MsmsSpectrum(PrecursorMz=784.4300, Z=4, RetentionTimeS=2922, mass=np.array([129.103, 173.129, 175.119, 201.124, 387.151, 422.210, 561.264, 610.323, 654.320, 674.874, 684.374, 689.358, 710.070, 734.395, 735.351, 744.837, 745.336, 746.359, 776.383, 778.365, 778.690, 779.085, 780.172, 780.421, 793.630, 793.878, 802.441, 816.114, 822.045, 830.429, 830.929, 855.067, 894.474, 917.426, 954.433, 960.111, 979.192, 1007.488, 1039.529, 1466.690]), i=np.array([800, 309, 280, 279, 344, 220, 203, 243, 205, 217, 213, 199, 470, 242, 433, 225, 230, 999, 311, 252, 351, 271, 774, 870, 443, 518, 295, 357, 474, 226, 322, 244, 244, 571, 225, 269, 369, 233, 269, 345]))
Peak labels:
175.12,y1
561.26,y4
689.36,y5
802.44,y6
830.43,y13++
894.47,y14++
710.07,y17+++
734.40,y24++++
201.12,b2
1007.49,b9
610.32,b11++
816.11,b21+++
173.13,a2
780.17,parent-NH3++++
387.15,int(EQE)
780.42,parent-NH3++++ isotope
830.93,y13++ isotope
Assignment: SLAEHRTPDVLKKC(cam)QQAEKILKEQER, probability 90%
Elemental formula: C133H228N42O43S
Calculated monoisotopic mass: 3133.6666 Da
Precursor error: +7.7 ppm
Intensity explained: 41%
Bond coverage: 9 of 25
From protein: Stress-induced-phosphoprotein 1 (STIP1, P31948)
Protein's organism: Homo sapiens
Measured neutral mass: 3133.691 Da
Order not shown by the fragments: S1-L2, A3-D9, V10-L11, C14-I20, E23-E25

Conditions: Sample organism: Homo sapiens. Experimental condition: strain: K562; material: cytoplasmic fraction; extract: total protein; method: nanoLC-MS/MS Q Exactive Plus, data-dependent; fraction: unfractionated. Cleavage enzyme: trypsin. Note that fragmentation was by HCD.